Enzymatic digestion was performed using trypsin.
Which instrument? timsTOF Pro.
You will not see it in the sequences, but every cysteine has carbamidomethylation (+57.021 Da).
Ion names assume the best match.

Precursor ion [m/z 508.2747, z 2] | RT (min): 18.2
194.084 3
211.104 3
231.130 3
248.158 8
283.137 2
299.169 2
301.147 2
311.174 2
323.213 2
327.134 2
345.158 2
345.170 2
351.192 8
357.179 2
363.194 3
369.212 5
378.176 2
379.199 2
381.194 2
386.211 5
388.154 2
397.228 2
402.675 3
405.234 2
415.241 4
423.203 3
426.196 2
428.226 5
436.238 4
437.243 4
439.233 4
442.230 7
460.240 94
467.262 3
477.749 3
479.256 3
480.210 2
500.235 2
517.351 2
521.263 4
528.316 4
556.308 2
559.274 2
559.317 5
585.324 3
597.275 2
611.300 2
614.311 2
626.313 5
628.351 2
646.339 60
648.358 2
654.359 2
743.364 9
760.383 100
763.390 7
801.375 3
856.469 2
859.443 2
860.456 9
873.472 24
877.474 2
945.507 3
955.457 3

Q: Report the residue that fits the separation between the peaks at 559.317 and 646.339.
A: The match is serine (S): gap 87.022, residue mass 87.032.

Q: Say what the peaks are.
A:
y2 +TK	248.158
y3 +D	363.194
y4 +P	460.240
y5 +V	559.317
y6 +S	646.339
y7 +N	760.383
y8 +I	873.472
y8^2+	437.243
b6	556.308
y2-17	231.130
y3-18	345.170
y4-18	442.230
y7-17	743.364
y8-18^2+	428.226
b5-18	439.233
a6	528.316
int(AIN)	299.169

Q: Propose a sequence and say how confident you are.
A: AAINSVPDTK
Confidence in the match: 99%

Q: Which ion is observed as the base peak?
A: Peak m/z 760.383 -> y7: the last 7 residues (NSVPDTK), charge 1+.

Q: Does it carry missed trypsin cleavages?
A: None were missed.

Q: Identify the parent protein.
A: Dihydrolipoamide acetyltransferase component of pyruvate dehydrogenase complex (SAMN05444388_101382, A0A1M5GET9), residues 364 to 373.

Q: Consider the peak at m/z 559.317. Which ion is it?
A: mz=559.317; ion=y5; description=the last 5 residues (VPDTK), charge 1+